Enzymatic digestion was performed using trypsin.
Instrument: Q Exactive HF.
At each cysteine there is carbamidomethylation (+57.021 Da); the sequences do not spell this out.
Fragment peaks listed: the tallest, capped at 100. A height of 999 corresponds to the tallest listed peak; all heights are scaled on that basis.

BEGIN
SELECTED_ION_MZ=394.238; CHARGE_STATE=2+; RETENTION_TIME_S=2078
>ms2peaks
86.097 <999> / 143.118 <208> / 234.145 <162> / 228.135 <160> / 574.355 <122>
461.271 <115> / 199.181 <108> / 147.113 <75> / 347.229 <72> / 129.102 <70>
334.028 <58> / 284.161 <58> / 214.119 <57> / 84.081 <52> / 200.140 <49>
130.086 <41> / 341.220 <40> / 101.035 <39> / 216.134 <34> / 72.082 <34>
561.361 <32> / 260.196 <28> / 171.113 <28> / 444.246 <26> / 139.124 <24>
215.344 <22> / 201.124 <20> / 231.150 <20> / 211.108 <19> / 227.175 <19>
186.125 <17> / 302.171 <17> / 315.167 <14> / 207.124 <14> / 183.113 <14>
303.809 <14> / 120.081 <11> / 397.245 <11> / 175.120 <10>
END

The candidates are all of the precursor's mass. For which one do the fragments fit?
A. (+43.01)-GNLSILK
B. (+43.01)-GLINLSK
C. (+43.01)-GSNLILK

(+43.01)-GLINLSK (B). Per candidate, the matched b and y ions number 3 for A, 7 for B and 3 for C.

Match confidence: 85%
Identified fragments: 86.097 immonium L/I; 234.145 y_2; 228.135 IN internal; 574.355 y_5; 461.271 y_4; 199.181 LI-CO internal; 147.113 y_1; 347.229 y_3; 129.102 y_1-H2O; 214.119 b_2; 84.081 immonium K-NH3; 200.140 IN-CO internal; 130.086 y_1-NH3; 341.220 LIN internal; 101.035 b_1; 216.134 y_2-H2O; 444.246 y_4-NH3; 201.124 LS internal; 227.175 LI internal; 186.125 a_2; 315.167 NLS internal; 183.113 LS-H2O internal